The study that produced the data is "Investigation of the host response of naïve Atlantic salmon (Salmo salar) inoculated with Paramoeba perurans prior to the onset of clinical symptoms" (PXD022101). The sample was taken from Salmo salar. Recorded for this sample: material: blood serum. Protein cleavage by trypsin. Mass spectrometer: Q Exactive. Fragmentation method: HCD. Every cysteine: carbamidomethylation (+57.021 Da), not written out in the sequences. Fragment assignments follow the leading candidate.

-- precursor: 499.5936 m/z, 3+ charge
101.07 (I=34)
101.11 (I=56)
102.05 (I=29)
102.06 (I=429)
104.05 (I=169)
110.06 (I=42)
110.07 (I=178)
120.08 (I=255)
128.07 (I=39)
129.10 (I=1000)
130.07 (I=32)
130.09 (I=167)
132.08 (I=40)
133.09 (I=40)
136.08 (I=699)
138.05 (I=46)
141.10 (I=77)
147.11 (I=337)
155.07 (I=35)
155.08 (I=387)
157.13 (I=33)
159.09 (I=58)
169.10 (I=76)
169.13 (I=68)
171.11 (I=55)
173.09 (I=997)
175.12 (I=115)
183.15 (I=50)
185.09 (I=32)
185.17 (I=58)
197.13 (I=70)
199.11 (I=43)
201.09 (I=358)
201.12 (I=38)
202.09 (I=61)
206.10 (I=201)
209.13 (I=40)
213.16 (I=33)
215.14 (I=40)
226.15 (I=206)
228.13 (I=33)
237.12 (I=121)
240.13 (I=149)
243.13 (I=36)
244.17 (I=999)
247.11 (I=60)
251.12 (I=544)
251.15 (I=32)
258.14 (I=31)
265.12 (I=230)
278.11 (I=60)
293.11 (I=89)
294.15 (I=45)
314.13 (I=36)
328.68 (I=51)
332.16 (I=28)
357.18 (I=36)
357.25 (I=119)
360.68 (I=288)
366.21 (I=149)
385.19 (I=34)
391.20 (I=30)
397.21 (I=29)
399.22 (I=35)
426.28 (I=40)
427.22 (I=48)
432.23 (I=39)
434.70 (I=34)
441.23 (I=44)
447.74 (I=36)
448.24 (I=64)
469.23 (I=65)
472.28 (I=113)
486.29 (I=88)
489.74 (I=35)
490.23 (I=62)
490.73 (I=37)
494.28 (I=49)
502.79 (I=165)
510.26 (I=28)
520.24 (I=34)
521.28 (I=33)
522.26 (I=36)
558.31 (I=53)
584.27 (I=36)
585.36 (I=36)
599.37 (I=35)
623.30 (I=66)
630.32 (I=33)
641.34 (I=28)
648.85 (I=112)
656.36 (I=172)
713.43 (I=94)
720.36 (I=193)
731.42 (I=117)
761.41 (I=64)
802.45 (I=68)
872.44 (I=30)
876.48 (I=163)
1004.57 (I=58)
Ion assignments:
y1+	147.11
y2+	244.17
y3+	357.25
y4+	486.29
y5+	599.37
y7+	876.48
y8+	1004.57
y8++	502.79
y10++	648.85
b2+	201.09
y1-H2O+	129.10
y1-NH3+	130.09
y2-H2O+	226.15
y8-NH3++	494.28
y9-H2O++	558.31
a2+	173.09
internal NIE	357.18
internal YNI	391.20
internal YNIE	520.24
imm. K	101.11
imm. E	102.06
imm. Y	136.08
b2+ isotope	202.09
First choice: AEYEKYNIELPK
Conf.: 0.99
Chemical formula: C69H105N15O22
Share of listed intensity explained: 50%
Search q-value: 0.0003
Source protein: Apolipoprotein B-100 (LOC106571178, A0A1S3M854)
Position in protein: 2725-2736
Stretches of unproven order: A1-E2, Y3-E4, Y6-N7